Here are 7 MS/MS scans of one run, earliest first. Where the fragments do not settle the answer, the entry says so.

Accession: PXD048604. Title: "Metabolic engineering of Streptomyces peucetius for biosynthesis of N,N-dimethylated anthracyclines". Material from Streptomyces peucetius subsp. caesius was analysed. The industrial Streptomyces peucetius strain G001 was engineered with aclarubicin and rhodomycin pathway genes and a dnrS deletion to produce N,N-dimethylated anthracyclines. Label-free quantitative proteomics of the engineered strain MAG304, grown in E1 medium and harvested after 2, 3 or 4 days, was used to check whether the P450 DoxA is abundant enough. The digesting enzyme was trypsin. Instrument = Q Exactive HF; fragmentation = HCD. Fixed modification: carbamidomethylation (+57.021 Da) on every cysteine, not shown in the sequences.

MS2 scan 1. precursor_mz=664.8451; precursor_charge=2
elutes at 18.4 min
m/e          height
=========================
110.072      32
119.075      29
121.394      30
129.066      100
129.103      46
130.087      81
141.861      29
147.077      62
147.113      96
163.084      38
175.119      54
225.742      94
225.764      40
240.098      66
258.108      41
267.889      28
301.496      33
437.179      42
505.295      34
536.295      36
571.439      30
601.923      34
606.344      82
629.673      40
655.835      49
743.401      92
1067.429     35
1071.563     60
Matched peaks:
147.113 → y1
505.295 → y5
606.344 → y6
743.401 → y7
1071.563 → y11
536.295 → y11²⁺
258.108 → b2
129.103 → y1-H2O
130.087 → y1-NH3
240.098 → b2-H2O
655.835 → precursor-H2O²⁺
110.072 → H immonium
Putative peptide: EQGGTIHTGTTVK
Certainty: fairly high
Mods: none

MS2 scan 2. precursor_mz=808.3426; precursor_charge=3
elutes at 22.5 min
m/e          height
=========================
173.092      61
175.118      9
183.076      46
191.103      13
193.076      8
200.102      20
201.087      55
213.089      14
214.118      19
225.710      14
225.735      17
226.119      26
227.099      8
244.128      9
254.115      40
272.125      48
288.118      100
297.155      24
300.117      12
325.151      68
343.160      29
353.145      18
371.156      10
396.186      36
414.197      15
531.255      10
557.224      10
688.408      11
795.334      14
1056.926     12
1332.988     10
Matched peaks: no ion series assigned
Putative peptide: not identified

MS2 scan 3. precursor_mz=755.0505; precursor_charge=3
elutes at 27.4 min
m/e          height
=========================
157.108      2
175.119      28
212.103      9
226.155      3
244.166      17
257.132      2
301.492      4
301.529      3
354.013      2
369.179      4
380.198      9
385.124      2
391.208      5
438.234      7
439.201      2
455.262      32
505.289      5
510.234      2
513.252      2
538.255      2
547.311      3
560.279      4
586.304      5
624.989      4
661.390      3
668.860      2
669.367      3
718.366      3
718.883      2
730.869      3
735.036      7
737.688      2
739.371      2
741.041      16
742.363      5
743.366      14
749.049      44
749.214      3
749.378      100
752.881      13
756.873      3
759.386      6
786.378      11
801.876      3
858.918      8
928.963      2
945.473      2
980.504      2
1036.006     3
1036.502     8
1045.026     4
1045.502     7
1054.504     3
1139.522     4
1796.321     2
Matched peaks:
175.119 → y1
560.279 → y5
786.378 → y7
752.881 → y14²⁺
858.918 → y16²⁺
391.208 → b3
547.311 → b4
759.386 → b6
380.198 → b6²⁺
980.504 → b18²⁺
1045.026 → b19²⁺
157.108 → y1-H2O
801.876 → y15-NH3²⁺
742.363 → b6-NH3
730.869 → b13-NH3²⁺
1036.006 → b19-H2O²⁺
1036.502 → b19-NH3²⁺
749.049 → precursor-H2O³⁺
749.378 → precursor-NH3³⁺
Putative peptide: AYRRPDGSVATFRPEANAER
Certainty: fairly high
Mods: none

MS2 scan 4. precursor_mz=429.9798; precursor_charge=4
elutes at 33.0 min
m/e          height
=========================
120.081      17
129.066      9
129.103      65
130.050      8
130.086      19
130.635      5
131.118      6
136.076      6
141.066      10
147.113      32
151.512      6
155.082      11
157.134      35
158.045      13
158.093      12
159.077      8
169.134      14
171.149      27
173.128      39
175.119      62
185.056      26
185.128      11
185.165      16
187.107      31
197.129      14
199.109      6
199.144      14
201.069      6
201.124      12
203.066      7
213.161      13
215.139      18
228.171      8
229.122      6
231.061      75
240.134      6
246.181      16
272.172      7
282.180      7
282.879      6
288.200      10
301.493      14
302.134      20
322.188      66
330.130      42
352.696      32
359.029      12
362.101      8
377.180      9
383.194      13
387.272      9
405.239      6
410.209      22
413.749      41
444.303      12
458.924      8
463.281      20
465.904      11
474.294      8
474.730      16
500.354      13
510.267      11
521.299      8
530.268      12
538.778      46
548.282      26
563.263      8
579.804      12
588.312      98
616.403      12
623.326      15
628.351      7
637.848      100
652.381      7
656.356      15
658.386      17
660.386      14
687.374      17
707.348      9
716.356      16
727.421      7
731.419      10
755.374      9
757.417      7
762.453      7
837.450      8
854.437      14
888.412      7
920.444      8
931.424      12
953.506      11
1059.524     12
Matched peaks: no ion series assigned
Putative peptide: no confident match

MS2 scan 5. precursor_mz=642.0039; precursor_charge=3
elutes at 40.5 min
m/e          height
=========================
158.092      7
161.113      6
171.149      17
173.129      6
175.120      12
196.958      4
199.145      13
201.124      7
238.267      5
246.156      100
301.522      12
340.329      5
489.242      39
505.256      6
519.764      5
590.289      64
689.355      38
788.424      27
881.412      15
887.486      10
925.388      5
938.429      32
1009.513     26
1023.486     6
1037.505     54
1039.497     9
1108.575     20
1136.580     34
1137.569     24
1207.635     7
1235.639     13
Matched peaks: no ion series assigned
Putative peptide: none found

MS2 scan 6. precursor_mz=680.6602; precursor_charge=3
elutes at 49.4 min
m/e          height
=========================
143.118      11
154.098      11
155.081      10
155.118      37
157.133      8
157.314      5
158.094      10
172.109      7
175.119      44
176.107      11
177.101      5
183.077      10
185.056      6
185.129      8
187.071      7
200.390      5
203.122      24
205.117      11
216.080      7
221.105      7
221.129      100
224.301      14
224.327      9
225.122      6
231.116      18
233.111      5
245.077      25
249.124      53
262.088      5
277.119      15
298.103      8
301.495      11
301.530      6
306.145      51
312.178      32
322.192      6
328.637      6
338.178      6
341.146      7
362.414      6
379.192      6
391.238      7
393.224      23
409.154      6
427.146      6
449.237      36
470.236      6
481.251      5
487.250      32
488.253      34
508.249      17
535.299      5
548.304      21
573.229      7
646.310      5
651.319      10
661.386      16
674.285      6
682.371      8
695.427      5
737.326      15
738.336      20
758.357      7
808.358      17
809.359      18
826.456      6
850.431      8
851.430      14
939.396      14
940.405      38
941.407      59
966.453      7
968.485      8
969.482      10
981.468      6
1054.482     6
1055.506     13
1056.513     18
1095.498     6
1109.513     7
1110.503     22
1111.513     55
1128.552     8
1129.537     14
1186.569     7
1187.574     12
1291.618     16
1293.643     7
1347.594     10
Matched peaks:
175.119 → y1
322.192 → y2
758.357 → y5
966.453 → y7
1095.498 → y8
1291.618 → y10
646.310 → y10²⁺
185.129 → b2
158.094 → y1-NH3
1056.513 → b10-H2O
157.133 → a2
Putative peptide: IAYSGEQPVEHAYSWFR
Certainty: medium
Likely interfering peptide: TFGIMANDDAFR (2+), giving b2 249.124, b3 306.145, y3 393.224, y4 508.249, y7 808.358, y8 939.396

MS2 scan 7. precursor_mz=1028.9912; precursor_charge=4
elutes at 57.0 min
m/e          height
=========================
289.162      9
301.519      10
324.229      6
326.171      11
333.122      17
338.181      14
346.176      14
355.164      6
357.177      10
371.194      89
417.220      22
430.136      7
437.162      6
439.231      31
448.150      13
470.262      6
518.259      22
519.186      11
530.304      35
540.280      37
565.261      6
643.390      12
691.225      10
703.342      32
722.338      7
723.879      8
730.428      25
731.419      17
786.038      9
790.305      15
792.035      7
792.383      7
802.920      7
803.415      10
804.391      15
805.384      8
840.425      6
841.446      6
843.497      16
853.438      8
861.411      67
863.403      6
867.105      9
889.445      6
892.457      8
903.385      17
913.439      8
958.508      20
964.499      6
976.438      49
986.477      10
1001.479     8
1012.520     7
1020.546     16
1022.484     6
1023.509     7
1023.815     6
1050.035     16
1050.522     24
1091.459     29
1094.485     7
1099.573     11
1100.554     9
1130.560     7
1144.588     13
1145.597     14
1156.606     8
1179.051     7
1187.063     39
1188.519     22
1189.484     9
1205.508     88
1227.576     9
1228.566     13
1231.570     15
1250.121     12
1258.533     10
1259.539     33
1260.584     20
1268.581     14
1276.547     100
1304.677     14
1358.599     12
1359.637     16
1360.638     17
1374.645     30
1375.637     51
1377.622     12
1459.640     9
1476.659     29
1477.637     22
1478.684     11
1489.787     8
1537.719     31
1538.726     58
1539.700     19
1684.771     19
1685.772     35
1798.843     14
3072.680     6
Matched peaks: no ion series assigned
Putative peptide: no confident match